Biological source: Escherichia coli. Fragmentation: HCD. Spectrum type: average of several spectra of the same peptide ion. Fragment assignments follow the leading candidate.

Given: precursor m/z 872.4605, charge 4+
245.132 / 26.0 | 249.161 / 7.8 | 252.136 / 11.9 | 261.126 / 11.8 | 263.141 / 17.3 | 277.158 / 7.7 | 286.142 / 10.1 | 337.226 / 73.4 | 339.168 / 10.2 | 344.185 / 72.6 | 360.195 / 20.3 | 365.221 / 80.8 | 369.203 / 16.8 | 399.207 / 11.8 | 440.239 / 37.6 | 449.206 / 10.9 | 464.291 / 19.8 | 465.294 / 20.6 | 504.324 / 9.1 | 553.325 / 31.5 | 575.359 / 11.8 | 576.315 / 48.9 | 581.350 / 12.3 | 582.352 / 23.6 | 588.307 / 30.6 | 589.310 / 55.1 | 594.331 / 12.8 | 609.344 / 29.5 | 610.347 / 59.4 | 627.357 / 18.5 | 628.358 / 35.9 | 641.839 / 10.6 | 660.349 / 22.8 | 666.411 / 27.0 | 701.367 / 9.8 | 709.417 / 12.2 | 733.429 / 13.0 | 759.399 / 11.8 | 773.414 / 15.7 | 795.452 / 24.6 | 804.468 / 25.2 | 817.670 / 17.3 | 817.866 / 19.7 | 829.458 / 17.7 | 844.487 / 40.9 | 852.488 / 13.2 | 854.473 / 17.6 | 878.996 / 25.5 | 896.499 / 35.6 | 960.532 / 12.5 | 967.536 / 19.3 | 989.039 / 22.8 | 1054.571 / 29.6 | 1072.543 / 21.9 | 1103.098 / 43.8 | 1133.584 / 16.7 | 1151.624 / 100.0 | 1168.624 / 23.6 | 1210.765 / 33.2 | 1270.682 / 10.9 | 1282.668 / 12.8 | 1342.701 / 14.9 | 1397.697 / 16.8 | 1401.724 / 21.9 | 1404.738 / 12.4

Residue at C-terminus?
It is arginine (R).

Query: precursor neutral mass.
First m/z − 1.00728, then × 4: 3485.813 Da.

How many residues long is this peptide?
Number of residues: 32.

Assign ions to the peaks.
y3 +HGR (369.20), y4 +A (440.24), y5 +I (553.33), y6 +L (666.41), y7 +E (795.45), y8 +T (896.50), y9 +A (967.54), y10 +S (1054.57), y11 +P (1151.62), y11²⁺ (576.32), y12 +M (1282.67), y12²⁺ (641.84), y13 +D (1397.70), b4 (504.32), b5 +A (575.36), b7 +SA (733.43), b8 +A (804.47), b15²⁺ (829.46), b16²⁺ +V (879.00), b17²⁺ +Y (960.53), b18²⁺ +G (989.04), b20²⁺ +ID (1103.10), b21²⁺ +M (1168.62), internal FP (245.13), internal YL-CO (249.16), internal VY (263.14), internal YL (277.16), internal GID (286.14), internal TEL (344.19), internal YGID (449.21)

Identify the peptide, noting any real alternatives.
KVYLASAAPEIRFPNVYGIDMPSATELIAHGR (firm)

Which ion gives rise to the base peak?
m/z 1151.624 = y11; the last 11 residues (PSATELIAHGR), charge 1+.

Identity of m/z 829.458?
Ion b15²⁺ is the peak at m/z 829.458: the first 15 residues (KVYLASAAPEIRFPN), charge 2+.